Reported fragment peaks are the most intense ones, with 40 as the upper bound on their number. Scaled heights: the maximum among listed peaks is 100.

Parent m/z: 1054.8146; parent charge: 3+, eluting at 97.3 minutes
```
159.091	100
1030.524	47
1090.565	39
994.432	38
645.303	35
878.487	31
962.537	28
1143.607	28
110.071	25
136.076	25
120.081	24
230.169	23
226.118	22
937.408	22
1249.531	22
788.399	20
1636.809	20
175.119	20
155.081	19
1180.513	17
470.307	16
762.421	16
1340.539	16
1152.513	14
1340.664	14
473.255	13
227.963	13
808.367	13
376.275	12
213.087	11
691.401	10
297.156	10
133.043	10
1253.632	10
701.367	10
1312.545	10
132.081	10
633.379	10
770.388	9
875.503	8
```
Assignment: [TMT6plex]-EGNDYEGWC[Carbamidomethyl]WPGAASYPDFFNPVVR 99%
Modified residues: a TMT 6/10/11-plex tag on the N-terminus and carbamidomethylation on C9
Elemental formula: C143[13C]4H197N34[15N]O42S
Calculated monoisotopic mass: 3161.4181 Da
Explained intensity: 68%
Organism: Drosophila melanogaster
Measured neutral mass: 3161.422 Da
Fragment matches: 120.081: immonium F, 133.043: immonium C(cam), 136.076: immonium Y, 155.081: internal PG, 159.091: immonium W, 175.119: y1+, 213.087: internal PD, 226.118: internal PGA, 230.169: whole tag, 297.156: internal PGAA, 470.307: y4+, 645.303: b4+, 770.388: y14++, 808.367: b5+, 878.487: y7+, 937.408: b6+, 994.432: b7+, 1090.565: y9+, 1152.513: a8+, 1180.513: b8+, 1253.632: y10+, 1312.545: a9+, 1340.539: b9+, 1340.664: y11+, 1636.809: y15+

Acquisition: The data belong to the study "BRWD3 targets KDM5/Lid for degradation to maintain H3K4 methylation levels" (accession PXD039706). The sample material stems from Drosophila melanogaster. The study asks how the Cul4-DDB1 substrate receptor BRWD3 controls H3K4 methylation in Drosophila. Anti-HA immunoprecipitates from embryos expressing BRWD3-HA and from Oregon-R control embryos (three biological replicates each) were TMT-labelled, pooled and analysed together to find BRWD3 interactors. Recorded for this sample: material: embryos; time: 18-24 h after egg laying; extract: anti-HA immunoprecipitation; mixed conditions: BRWD3-HA IP and Oregon-R control IP, 3 replicates each. Protease used: trypsin. Precursors were fragmented using HCD; instrument: Orbitrap Fusion.